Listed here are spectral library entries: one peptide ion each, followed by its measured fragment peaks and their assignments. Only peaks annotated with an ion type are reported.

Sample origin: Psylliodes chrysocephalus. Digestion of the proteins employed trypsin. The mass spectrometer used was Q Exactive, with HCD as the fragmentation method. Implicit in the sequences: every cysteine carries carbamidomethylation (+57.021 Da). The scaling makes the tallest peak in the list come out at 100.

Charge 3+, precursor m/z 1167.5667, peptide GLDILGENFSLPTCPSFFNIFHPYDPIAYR
1983.972(11) [y16]
1505.762(9) [y12]
1495.190(17) [y25²⁺]
1402.185(32) [y23²⁺]
1345.152(9) [y22²⁺]
1278.631(10) [y10]
1271.612(23) [y21²⁺]
1228.101(16) [y20²⁺]
1171.562(100) [y19²⁺]
1163.040(9) [y19-NH3²⁺]
1141.599(9) [b11-H2O]
1131.557(18) [y9]
1072.505(11) [y17²⁺]
994.500(50) [y8]
992.494(22) [y16²⁺]
698.372(8) [b7]
619.357(74) [y5]
512.310(10) [b5]
399.225(25) [b4]
371.230(15) [a4]
286.139(29) [b3]
284.196(18) [internal-ILG]
Estimated probability: 99%

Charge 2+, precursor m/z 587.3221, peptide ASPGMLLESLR
1015.563(15) [y9]
918.508(39) [y8]
861.486(17) [y7]
730.446(37) [y6]
617.362(42) [y5]
551.800(2) [y10²⁺]
512.288(5) [internal-PGMLL]
508.284(100) [y9²⁺]
504.278(22) [y4]
499.281(2) [y9-H2O²⁺]
399.205(13) [internal-PGML]
375.235(10) [y3]
288.203(12) [y2]
286.122(27) [internal-PGM]
175.119(18) [y1]
159.077(11) [b2]
131.082(9) [a2]
104.053(6) [imm. M]
86.097(40) [imm. L/I]
Estimated probability: 90%

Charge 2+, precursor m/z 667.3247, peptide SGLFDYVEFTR
1076.505(81) [y8]
929.434(100) [y7]
814.409(67) [y6]
651.346(51) [y5]
552.278(42) [y4]
520.238(6) [b5]
502.230(6) [b5-H2O]
426.164(6) [internal-FDY]
423.234(22) [y3]
406.208(4) [y3-NH3]
405.213(4) [b4]
376.186(14) [internal-LFD]
277.117(4) [internal-EF]
276.166(9) [y2]
263.102(11) [internal-FD]
261.159(8) [internal-LF]
258.145(75) [b3]
240.134(4) [b3-H2O]
235.107(6) [internal-FD-CO]
233.165(19) [internal-LF-CO]
230.150(4) [a3]
229.118(5) [internal-VE]
201.123(5) [internal-VE-CO]
175.119(14) [y1]
171.113(7) [internal-GL]
145.061(10) [b2]
143.118(7) [internal-GL-CO]
136.076(18) [imm. Y]
120.081(56) [imm. F]
117.066(4) [a2]
Estimated probability: 99%

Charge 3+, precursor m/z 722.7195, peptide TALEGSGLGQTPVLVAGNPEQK
1211.627(16) [b13]
1015.504(27) [b11]
997.496(19) [b11-H2O]
955.521(48) [y9]
914.456(12) [b10]
842.437(66) [y8]
743.368(100) [y7]
729.375(16) [b8]
711.370(9) [b8-H2O]
672.331(85) [y6]
616.289(15) [b7]
615.311(13) [y5]
598.281(11) [b7-H2O]
576.325(14) [y11²⁺]
501.267(58) [y4]
415.222(13) [b4]
355.160(12) [internal-PEQ]
310.212(20) [internal-PVL]
298.176(9) [internal-TPV]
286.176(19) [b3]
275.171(15) [y2]
258.143(10) [y2-NH3]
243.133(14) [internal-LE]
215.139(53) [internal-LE-CO]
213.160(19) [internal-VL]
197.129(36) [internal-PV]
185.165(19) [internal-VL-CO]
173.092(34) [b2]
169.134(38) [internal-PV-CO]
Estimated probability: 99%

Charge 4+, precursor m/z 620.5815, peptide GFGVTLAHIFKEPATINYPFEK
1179.604(16) [y10]
1129.597(4) [y20-NH3²⁺]
1082.551(6) [y9]
1060.065(4) [y18²⁺]
1011.516(13) [y8]
953.002(5) [y16²⁺]
917.488(6) [y15²⁺]
910.468(10) [y7]
797.382(21) [y6]
792.414(3) [y13²⁺]
780.357(3) [y6-NH3]
759.077(13) [y20³⁺]
707.376(9) [y18³⁺ isotope]
707.046(6) [y18³⁺]
683.342(12) [y5]
590.306(15) [y10²⁺]
581.301(6) [y10-H2O²⁺]
520.276(31) [y4]
518.299(3) [internal-IFKE]
423.228(6) [y3]
374.170(6) [internal-PFE]
322.187(5) [internal-LAH]
276.154(5) [y2]
270.145(4) [internal-PAT]
262.118(11) [b3]
258.145(15) [y2-H2O]
252.134(3) [internal-PAT-H2O]
251.150(4) [internal-HI]
245.128(3) [internal-PF]
215.139(3) [internal-TL]
205.097(21) [b2]
187.144(8) [internal-TL-CO]
177.102(100) [a2]
Estimated probability: 99%

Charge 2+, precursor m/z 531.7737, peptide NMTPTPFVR
817.458(33) [y7]
716.409(100) [y6]
619.350(6) [y5]
518.307(20) [y4]
400.723(6) [y7-NH3²⁺]
400.229(9) [y7-H2O²⁺]
358.709(9) [y6²⁺]
347.138(18) [b3]
330.111(7) [b3-NH3]
246.091(59) [b2]
229.064(14) [b2-NH3]
218.096(36) [a2]
175.119(22) [y1]
120.081(40) [imm. F]
104.053(15) [imm. M]
74.061(19) [imm. T]
Estimated probability: 99%